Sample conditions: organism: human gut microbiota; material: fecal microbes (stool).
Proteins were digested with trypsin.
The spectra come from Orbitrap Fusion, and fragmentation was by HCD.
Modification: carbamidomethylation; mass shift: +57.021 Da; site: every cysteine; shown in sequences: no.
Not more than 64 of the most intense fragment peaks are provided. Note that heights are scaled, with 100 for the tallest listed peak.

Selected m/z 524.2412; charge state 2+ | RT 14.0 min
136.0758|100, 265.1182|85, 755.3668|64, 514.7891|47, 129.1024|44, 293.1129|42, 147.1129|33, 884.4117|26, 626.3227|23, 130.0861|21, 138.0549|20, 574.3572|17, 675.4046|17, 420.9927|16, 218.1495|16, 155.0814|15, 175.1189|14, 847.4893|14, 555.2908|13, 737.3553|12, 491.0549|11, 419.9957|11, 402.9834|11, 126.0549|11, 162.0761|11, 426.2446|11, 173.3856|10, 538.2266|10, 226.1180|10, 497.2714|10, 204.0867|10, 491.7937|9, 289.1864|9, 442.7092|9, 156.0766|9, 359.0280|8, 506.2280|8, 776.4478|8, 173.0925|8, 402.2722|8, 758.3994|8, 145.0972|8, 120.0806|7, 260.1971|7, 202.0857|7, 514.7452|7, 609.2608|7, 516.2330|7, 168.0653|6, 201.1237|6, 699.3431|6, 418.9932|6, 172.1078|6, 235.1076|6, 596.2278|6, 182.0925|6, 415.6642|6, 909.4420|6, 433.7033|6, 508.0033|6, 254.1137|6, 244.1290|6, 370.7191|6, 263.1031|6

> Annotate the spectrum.
147.1129	y1
218.1495	y2
289.1864	y3
426.2446	y4
555.2908	y5
626.3227	y6
755.3668	y7
884.4117	y8
442.7092	y8++
293.1129	b2
415.6642	b7++
129.1024	y1-H2O
130.0861	y1-NH3
201.1237	y2-NH3
737.3553	y7-H2O
433.7033	y8-H2O++
265.1182	a2
136.0758	imm. Y

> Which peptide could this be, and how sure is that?
YEEAEHAAK, probability 99%